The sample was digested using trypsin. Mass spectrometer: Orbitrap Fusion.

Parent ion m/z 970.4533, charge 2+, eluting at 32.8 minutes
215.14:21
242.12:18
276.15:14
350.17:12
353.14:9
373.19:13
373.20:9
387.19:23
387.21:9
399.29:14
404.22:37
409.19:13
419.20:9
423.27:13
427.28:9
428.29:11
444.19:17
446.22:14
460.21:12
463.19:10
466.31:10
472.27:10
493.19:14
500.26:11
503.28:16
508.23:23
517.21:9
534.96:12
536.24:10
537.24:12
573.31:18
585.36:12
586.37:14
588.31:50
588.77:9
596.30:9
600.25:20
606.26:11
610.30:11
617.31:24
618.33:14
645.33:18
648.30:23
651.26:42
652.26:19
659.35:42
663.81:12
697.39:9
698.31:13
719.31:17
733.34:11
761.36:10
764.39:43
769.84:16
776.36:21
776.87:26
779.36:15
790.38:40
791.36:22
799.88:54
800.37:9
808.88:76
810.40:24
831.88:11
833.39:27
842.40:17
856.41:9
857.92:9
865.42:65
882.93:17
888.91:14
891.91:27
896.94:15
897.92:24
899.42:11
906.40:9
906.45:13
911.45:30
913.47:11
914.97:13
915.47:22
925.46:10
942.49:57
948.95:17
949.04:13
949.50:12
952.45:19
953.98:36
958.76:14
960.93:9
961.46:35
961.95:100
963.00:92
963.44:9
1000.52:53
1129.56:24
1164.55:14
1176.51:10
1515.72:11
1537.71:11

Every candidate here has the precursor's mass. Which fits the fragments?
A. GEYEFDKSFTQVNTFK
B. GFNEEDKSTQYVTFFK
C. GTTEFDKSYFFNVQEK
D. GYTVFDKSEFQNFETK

The answer is C, GTTEFDKSYFFNVQEK. Matched b and y fragment ions: 0 for A, 0 for B, 12 for C and 0 for D.

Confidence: 99%
Peak annotations:
- y2, 276.15
- y3-NH3, 387.19
- y3, 404.22
- internal-TEFD, 493.19
- y4, 503.28
- b5, 536.24
- b10(2+), 588.77
- y10(2+), 645.33
- b6, 651.26
- b12(2+), 719.31
- b7-H2O, 761.36
- y6, 764.39
- b7, 779.36
- y13-H2O(2+), 831.88
- b15-NH3(2+), 888.91
- y7, 911.45
- precursor-H2O(2+), 961.46
- precursor-NH3(2+), 961.95
- b10, 1176.51